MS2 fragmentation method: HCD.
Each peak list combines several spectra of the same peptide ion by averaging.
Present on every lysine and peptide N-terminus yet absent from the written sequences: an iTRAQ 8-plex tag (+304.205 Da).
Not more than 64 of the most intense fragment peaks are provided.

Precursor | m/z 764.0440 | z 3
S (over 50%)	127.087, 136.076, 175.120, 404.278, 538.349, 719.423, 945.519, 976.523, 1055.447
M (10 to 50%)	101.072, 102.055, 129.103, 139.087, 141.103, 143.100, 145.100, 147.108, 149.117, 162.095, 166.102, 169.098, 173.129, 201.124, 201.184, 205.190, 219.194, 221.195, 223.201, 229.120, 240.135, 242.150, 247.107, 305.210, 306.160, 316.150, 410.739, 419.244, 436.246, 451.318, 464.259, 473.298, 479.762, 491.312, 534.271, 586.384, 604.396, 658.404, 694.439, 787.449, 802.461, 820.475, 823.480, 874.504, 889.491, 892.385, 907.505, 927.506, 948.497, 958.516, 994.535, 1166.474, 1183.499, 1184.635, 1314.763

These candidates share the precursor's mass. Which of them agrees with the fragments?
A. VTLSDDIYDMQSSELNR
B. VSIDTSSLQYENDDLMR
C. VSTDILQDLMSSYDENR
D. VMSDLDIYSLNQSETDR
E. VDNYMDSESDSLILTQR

B
The matched b and y ions number 3 for A, 14 for B, 4 for C, 2 for D and 3 for E.

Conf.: confident, 99%
Ion assignments: y1+ = 175.12; y2+ = 306.16; y3+ = 419.24; y4+ = 534.27; y7+ = 892.39; y8+ = 1055.45; y9+ = 1183.50; b1+ = 404.28; b2+ = 491.31; b3+ = 604.40; b4+ = 719.42; b5+ = 820.48; b6+ = 907.51; b7+ = 994.54; y5-H2O++ = 316.15; y9-NH3+ = 1166.47; b2-H2O+ = 473.30; b3-H2O+ = 586.38; b5-H2O+ = 802.46; b6-H2O+ = 889.49; b7-H2O+ = 976.52; internal SI-CO = 173.13; internal SI = 201.12; internal ID = 229.12; internal LQ = 242.15; immonium Q = 101.07; immonium E = 102.06; immonium Y = 136.08; tag ion = 305.21